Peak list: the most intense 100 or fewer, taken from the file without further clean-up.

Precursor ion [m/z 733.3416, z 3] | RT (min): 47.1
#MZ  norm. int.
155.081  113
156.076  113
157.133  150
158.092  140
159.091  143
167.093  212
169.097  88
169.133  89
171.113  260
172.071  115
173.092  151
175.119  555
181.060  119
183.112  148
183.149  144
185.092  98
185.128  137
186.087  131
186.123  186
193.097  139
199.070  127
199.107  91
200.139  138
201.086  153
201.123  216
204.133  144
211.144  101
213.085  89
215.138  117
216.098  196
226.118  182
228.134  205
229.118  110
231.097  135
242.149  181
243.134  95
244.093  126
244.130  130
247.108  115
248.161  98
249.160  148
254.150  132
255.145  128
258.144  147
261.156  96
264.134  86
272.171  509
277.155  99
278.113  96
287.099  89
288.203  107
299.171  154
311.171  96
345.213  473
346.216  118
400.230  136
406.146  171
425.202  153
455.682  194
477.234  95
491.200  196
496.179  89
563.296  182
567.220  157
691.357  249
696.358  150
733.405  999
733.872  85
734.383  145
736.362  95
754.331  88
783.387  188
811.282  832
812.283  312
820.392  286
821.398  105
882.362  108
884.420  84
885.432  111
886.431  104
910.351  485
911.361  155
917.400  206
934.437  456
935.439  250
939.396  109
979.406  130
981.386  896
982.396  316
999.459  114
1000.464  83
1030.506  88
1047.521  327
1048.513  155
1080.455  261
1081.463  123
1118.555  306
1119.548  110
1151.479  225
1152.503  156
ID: H[Carbamidomethyl]DGEAEDVAVALNEQYQPR
Posterior probability: 0.30
Lower-ranked matches: [Carbamidomethyl]-HDGEAEDVAVALNEQYQPR [0.30]
These differ only in where the modification sits.
Observed mass: 2197.003 Da
Peaks accounted for for the first candidate:
- int AL-CO, 157.13
- y1-NH3, 158.09
- a1, 167.09
- int VA, 171.11
- int EA-CO, 173.09
- y1, 175.12
- int AL, 185.13
- int LN-CO, 200.14
- int EA, 201.09
- int NE-CO, 216.10
- int QP, 226.12
- int LN, 228.13
- int AVA, 242.15
- int NE, 244.09
- y2-NH3, 255.15
- y2, 272.17
- int ALN, 299.17
- y3, 400.23
- b7^2, 406.15
- b8^2, 455.68
- b9^2, 491.20
- b4, 496.18
- y4, 563.30
- b5, 567.22
- y5, 691.36
- b14^2, 754.33
- b7, 811.28
- b7+i, 812.28
- y6, 820.39
- y6+i, 821.40
- a8, 882.36
- b8, 910.35
- b8+i, 911.36
- y7-NH3, 917.40
- y7, 934.44
- y7+i, 935.44
- b9, 981.39
- b9+i, 982.40
- y8-NH3, 1030.51
- y8, 1047.52
- b10, 1080.46
- b10+i, 1081.46
- y9, 1118.56
- y9+i, 1119.55
- b11, 1151.48

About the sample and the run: Sample: Escherichia coli. The digesting enzyme was trypsin. Instrument = Q Exactive; fragmentation = HCD.